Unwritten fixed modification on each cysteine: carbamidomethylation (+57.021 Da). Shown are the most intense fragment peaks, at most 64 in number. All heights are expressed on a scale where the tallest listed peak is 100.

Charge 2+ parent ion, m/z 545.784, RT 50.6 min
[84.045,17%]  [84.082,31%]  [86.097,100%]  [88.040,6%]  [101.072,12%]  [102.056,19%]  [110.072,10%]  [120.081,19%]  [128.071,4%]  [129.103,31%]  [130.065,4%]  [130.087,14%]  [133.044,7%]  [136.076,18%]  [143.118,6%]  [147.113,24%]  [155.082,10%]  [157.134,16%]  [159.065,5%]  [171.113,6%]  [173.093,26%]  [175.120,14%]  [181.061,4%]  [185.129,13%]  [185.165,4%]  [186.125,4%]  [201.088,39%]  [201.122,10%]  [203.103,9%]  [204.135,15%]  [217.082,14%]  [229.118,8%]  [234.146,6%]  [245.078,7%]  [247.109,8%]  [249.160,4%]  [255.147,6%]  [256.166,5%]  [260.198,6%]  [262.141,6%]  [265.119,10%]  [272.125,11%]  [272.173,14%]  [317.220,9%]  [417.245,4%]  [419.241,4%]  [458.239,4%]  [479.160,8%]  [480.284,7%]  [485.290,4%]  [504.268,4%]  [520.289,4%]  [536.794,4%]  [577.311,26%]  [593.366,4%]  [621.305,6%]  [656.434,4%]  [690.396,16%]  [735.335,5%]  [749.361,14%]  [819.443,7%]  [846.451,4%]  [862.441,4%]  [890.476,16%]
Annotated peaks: L/I immonium (86.097), b2 (201.088), a2 (173.093), y5 (577.311), E immonium (102.056), F immonium (120.081), E-H2O immonium (84.045), y6 (690.396), y8 (890.476), y2 (272.173), y1 (175.120), b3 (272.125), y7 (819.443), y2-NH3 (255.147), y3 (419.241), y4 (520.289)
Proposed peptide: AEAELGTFPR (confidence 0.90)
PTMs: none
Molecular formula: C48H75N13O16
Intensity explained: 44%
Bond coverage: 8 of 9
Protein's organism: Homo sapiens
Neutral mass: 1089.553 Da
Order not shown by the fragments: A1-E2

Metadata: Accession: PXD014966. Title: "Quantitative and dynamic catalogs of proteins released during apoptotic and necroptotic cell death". organism=Homo sapiens. Sample conditions: time: 7 h; method: label-free. Digestion of the proteins employed trypsin. Fragment ions were generated by HCD.